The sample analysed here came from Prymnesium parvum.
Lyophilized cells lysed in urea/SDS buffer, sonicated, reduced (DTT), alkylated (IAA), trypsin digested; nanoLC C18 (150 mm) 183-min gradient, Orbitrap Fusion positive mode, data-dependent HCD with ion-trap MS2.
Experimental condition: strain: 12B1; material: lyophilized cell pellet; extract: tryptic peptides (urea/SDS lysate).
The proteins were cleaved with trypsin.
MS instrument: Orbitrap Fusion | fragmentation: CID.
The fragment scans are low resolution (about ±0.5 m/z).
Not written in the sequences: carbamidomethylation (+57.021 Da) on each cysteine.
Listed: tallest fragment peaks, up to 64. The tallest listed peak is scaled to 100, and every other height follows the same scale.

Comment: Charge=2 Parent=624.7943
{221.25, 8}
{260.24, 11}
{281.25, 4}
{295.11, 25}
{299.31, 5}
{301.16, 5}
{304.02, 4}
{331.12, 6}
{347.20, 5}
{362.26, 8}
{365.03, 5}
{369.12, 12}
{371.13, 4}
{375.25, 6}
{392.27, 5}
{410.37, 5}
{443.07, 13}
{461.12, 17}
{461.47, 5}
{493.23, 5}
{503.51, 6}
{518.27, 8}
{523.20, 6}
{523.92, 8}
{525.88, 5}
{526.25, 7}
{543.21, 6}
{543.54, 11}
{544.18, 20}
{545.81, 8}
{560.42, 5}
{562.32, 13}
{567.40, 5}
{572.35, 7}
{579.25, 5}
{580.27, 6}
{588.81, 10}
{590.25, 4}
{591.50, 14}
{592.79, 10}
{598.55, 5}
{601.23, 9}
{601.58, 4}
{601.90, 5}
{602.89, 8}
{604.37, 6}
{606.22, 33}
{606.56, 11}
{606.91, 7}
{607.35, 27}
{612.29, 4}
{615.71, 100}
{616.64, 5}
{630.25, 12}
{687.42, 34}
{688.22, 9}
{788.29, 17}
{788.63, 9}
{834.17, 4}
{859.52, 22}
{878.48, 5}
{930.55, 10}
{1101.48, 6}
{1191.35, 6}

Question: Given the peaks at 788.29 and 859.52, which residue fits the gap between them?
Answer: The match is alanine (A): gap 71.23, residue mass 71.04.

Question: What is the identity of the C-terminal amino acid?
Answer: K, lysine.

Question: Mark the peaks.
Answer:
y2 +LK 260.24
y3 +D 375.25
y5 +PA 543.54
y6 +S 630.25
y7 +G 687.42
y8 +T 788.29
y9 +A 859.52
y10 +A 930.55
y11++ +C 545.81
b5 461.12
b6 +T 562.32
y5-NH3 526.25
y6-H2O 612.29
b3-H2O 301.16
b5-H2O 443.07
b6-H2O 544.18
b7-H2O 601.23
a4 362.26
prec-H2O++ 615.71

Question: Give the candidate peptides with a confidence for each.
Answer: GTCAATGSPADLK, almost certain, 99%

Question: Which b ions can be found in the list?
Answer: b5 and b6.

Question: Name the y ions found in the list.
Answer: y2, y3, y5, y6, y7, y8, y9, y10 and y11.

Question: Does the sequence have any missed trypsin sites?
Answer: The peptide contains none.

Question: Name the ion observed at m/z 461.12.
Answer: At m/z 461.12 the ion is b5, which denotes the first 5 residues (GTCAA), charge 1+.